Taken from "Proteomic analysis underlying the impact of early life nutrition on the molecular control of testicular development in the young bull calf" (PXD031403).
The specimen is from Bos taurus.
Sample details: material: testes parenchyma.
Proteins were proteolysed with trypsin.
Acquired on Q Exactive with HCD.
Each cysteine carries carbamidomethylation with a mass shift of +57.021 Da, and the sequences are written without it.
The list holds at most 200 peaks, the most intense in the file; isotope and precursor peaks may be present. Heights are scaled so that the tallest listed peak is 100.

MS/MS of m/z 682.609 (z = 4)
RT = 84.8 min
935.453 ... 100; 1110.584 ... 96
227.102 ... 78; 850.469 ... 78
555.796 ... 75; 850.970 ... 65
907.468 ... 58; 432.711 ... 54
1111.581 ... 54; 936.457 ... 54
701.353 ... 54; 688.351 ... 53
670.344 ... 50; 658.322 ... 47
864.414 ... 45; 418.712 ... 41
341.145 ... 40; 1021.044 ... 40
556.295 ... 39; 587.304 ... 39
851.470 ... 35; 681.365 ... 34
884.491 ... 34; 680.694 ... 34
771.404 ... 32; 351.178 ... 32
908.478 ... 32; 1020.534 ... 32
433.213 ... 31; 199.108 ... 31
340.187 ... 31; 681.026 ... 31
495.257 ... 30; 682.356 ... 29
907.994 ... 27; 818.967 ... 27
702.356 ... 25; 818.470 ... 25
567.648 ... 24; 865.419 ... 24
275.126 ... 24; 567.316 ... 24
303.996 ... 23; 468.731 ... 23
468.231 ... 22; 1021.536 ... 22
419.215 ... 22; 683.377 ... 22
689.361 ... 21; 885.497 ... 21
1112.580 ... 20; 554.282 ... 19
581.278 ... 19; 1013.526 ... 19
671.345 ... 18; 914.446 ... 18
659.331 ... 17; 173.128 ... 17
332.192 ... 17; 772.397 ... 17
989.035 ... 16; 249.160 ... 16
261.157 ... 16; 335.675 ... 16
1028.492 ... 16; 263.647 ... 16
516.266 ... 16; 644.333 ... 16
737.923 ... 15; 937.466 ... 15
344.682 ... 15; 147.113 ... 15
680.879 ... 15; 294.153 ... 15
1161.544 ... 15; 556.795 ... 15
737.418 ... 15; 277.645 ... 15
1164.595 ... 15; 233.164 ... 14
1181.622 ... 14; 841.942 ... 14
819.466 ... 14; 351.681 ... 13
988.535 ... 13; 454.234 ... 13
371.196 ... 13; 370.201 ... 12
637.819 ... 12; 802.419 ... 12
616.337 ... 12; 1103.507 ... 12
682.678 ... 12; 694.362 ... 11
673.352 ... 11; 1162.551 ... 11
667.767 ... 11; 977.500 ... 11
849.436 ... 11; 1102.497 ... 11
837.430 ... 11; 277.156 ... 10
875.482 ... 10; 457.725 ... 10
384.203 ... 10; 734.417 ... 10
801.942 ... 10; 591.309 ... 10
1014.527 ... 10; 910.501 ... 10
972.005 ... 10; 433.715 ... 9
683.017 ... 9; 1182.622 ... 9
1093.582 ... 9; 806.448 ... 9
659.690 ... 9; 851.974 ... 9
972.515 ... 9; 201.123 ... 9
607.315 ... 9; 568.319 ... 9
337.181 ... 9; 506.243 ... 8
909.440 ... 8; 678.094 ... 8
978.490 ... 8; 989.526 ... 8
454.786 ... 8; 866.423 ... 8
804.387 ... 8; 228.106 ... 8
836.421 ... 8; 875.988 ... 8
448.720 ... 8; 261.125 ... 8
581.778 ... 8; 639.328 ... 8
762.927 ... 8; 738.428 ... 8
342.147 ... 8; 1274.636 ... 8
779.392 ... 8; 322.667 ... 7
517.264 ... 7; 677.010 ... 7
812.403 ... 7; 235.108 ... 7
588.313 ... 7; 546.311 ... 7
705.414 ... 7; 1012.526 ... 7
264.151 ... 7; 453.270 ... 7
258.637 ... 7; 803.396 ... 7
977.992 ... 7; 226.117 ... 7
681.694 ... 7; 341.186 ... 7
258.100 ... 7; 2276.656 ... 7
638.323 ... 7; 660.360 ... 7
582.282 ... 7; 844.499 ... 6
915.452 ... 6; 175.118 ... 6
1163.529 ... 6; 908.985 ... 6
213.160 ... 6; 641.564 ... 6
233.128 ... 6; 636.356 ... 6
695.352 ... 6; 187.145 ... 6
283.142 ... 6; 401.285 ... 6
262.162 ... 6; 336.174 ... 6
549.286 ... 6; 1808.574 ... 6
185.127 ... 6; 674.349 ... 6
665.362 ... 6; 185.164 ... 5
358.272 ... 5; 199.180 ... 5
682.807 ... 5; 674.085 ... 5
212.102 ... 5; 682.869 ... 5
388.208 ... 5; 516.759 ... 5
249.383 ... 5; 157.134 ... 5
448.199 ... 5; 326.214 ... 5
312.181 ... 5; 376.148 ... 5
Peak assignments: 147.113 (y1 +K), 294.153 (y2 +M[Oxidation]), 212.102 (y3++ +E), 607.315 (y5 +LA), 849.436 (y7 +LE), 680.879 (y11++), 737.418 (y12++ +I), 801.942 (y13++ +E), 850.469 (y14++ +P), 567.316 (y14+++), 972.005 (y16++ +EN), 1020.534 (y17++ +P), 680.694 (y17+++), 275.126 (b2 +HH), 388.208 (b3 +L), 516.266 (b5 +GA), 258.637 (b5++), 587.304 (b6 +A), 688.351 (b7 +T), 344.682 (b7++), 914.446 (b9 +PE), 457.725 (b9++), 1028.492 (b10 +N), 818.470 (y14-CH4SO++), 988.535 (y17-CH4SO++), 370.201 (b3-H2O), 670.344 (b7-H2O), 335.675 (b7-H2O++), 384.203 (b8-H2O++), 448.720 (b9-H2O++), 660.360 (a7), 340.187 (internal PEI), 341.145 (internal PEN), 336.174 (b7-H2O++ 13C), 342.147 (internal PEN 13C), 567.648 (y14+++ 13C), 671.345 (b7-H2O 13C), 681.026 (y17+++ 13C), 681.365 (y17+++ 13C2), 681.694 (y17+++ 13C3), 737.923 (y12++ 13C), 738.428 (y12++ 13C2), 818.967 (y14-CH4SO++ 13C), 819.466 (y14-CH4SO++ 13C2), 850.970 (y14++ 13C), 851.470 (y14++ 13C2), 851.974 (y14++ 13C3), 915.452 (b9 13C), 972.515 (y16++ 13C), 989.035 (y17-CH4SO++ 13C), 1021.044 (y17++ 13C), 1021.536 (y17++ 13C2)
Peptide: HHLGAATPENPEIELLRLELAEM[Oxidation]K
Confidence: 0.99
Mods: oxidation on M23
Calculated monoisotopic mass: 2726.4062 Da
Bond coverage: 16 of 23
From protein: c-Myc-binding protein (MYCBP, Q2TBP7)
Further peaks fit a co-eluting peptide: RHPYFYAPELLYYANK/3 at m/z 682.35, with 261.157 (y2), 332.192 (y3), 495.257 (y4), 554.282 (b4), 658.322 (y5), 701.353 (b5), 771.404 (y6), 864.414 (b6), 884.491 (y7), 935.453 (b7), 1013.526 (y8), 1110.584 (y9), 1161.544 (b9), 1181.622 (y10), 1274.636 (b10)